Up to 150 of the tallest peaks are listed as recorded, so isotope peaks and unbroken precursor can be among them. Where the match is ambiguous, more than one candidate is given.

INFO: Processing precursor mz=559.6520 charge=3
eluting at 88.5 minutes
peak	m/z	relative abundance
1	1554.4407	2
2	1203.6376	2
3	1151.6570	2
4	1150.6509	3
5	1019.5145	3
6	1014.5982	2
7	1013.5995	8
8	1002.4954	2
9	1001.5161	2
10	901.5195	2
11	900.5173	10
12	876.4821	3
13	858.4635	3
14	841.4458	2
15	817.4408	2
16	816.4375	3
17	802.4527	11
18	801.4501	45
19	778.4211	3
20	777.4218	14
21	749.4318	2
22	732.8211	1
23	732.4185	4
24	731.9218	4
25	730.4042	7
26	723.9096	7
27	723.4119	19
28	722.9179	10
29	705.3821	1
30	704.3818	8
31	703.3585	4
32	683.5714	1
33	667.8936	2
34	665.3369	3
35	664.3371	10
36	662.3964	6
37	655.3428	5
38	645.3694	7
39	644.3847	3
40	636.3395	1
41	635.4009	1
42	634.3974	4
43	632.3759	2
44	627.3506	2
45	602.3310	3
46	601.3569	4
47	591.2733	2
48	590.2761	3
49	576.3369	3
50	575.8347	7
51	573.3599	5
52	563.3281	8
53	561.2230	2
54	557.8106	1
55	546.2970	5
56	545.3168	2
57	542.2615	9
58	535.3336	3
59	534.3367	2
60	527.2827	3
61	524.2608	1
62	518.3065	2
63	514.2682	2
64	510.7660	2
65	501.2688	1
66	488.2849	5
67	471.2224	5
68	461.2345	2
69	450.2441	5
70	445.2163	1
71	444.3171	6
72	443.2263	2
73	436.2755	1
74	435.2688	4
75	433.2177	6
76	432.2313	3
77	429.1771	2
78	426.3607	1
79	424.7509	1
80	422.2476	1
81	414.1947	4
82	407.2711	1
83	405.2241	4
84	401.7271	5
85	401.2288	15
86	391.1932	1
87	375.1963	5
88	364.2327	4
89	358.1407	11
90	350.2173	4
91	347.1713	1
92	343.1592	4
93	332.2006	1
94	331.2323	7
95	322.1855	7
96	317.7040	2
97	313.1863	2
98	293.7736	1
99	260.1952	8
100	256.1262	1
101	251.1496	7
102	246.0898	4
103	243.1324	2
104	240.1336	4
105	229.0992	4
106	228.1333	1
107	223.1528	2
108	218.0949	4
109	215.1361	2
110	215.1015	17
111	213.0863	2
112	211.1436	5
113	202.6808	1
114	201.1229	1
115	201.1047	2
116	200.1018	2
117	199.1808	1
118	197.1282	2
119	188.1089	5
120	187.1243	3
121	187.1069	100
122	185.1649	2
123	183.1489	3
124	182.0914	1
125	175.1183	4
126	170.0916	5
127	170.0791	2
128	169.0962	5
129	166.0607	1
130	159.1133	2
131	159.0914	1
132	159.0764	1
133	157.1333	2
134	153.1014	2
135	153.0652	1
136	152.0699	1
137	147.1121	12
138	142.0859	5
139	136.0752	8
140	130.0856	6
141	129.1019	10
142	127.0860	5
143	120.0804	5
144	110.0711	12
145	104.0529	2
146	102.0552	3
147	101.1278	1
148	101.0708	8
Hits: {"DVQALHLVPMEIALK": "99%"}
Chemical formula: C76H129N19O21S
Mass error: +0.6 ppm
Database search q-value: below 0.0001
Protein: Phospholipase D (MARPO_0177s0006, A0A2R6W2A4)
Taxon: Marchantia polymorpha
Precursor neutral mass: 1675.934 Da
Stretches of unproven order: D1-V2, P9-M10
Annotation: 101.0708 [Q immonium], 102.0552 [E immonium], 104.0529 [M immonium], 110.0711 [H immonium], 129.1019 [y(1)-18], 130.0856 [y(1)-17], 147.1121 [y(1)], 187.1069 [a(2)], 188.1089 [a(2) isotope], 197.1282 [int. VP], 200.1018 [int. QA], 201.1047 [int. PM-28], 215.1015 [b(2)], 215.1361 [int. EI-28], 223.1528 [int. LH-28], 228.1333 [int. VQ], 229.0992 [int. PM], 243.1324 [int. EI], 251.1496 [int. LH], 260.1952 [y(2)], 313.1863 [int. QAL], 322.1855 [int. ALH], 331.2323 [y(3)], 343.1592 [b(3)], 350.2173 [int. HLV], 358.1407 [int. PME], 364.2327 [int. LHL], 401.2288 [y(7)(2+)], 401.7271 [y(7)(2+) isotope], 414.1947 [b(4)], 435.2688 [int. ALHL], 436.2755 [int. ALHL isotope], 444.3171 [y(4)], 450.2441 [int. QALH], 471.2224 [int. PMEI], 488.2849 [y(13)(3+)], 527.2827 [b(5)], 542.2615 [int. PMEIA], 573.3599 [y(5)], 575.8347 [y(10)(2+)], 576.3369 [y(10)(2+) isotope], 632.3759 [y(11)(2+)], 636.3395 [a(6)], 655.3428 [int. PMEIAL], 664.3371 [b(6)], 665.3369 [b(6) isotope], 667.8936 [y(12)(2+)], 722.9179 [y(13)-18(2+)], 723.4119 [y(13)-17(2+)], 723.9096 [y(13)-17(2+) isotope], 731.9218 [y(13)(2+)], 732.4185 [y(13)(2+) isotope], 749.4318 [a(7)], 777.4218 [b(7)], 778.4211 [b(7) isotope], 801.4501 [y(7)], 802.4527 [y(7) isotope], 876.4821 [b(8)], 900.5173 [y(8)], 901.5195 [y(8) isotope], 1013.5995 [y(9)], 1014.5982 [y(9) isotope], 1150.6509 [y(10)], 1151.6570 [y(10) isotope]

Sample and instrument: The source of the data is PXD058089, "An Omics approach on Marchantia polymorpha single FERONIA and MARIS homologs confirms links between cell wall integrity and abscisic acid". The sample derives from Marchantia polymorpha. The sample: run type: fraction series; material: thallus with rhizoids; pooled conditions: Tak-1, Tak-2, Mpfer-1, Mpmri-1; extract: strong cation exchange fractionation; fraction: SCX fraction 8. The proteins were cleaved with trypsin. The peptide ions were fragmented by HCD; the mass spectrometer was Q Exactive Plus.